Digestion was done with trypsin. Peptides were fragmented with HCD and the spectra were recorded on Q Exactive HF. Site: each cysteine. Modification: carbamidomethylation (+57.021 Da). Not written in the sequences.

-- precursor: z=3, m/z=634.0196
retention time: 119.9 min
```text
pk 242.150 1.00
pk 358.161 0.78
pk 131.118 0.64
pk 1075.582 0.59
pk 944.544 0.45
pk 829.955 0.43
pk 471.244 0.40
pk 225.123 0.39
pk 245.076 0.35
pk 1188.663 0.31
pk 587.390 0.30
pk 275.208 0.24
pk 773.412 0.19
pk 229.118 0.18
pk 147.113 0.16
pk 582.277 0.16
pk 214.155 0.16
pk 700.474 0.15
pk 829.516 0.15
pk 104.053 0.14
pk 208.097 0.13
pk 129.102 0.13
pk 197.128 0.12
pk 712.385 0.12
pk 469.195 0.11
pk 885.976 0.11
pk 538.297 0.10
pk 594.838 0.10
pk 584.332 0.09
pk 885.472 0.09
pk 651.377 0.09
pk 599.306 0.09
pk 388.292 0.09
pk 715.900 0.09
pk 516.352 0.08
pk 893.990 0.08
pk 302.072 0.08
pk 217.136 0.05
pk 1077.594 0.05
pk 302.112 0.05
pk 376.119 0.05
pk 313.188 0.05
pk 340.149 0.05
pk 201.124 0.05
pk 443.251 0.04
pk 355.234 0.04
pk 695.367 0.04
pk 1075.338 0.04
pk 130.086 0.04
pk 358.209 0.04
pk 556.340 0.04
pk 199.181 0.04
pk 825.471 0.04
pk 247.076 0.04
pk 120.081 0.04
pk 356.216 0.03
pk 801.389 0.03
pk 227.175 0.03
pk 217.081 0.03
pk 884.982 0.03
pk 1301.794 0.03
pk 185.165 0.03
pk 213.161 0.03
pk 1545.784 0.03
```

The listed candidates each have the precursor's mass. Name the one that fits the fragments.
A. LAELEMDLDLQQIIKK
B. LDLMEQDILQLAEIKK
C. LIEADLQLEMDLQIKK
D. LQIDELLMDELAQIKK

(D)

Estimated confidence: 0.99
Explained peaks: 104.05 (imm. M); 129.10 (y1-H2O); 130.09 (y1-NH3); 147.11 (y1); 199.18 (int LL-CO); 201.12 (int ID-CO); 214.16 (a2); 217.08 (int DE-CO); 225.12 (b2-NH3); 227.18 (int LL); 229.12 (int ID); 242.15 (b2); 245.08 (int DE); 247.08 (int MD); 275.21 (y2); 313.19 (int LAQ); 340.15 (int IDE-H2O); 355.23 (b3); 356.22 (int ELL); 358.16 (int IDE); 376.12 (int MDE); 388.29 (y3); 471.24 (int IDEL); 516.35 (y4); 538.30 (y9^2); 582.28 (b5-NH3); 587.39 (y5); 594.84 (y10^2); 599.31 (b5); 651.38 (y11^2); 695.37 (b6-NH3); 700.47 (y6); 712.39 (b6); 715.90 (y12^2); 773.41 (y13^2); 825.47 (b7); 829.52 (y7); 829.96 (y14^2); 884.98 (y15-H2O^2); 885.47 (y15-NH3^2); 885.98 (y15-NH3^2 M+1); 893.99 (y15^2); 944.54 (y8); 1075.58 (y9); 1188.66 (y10)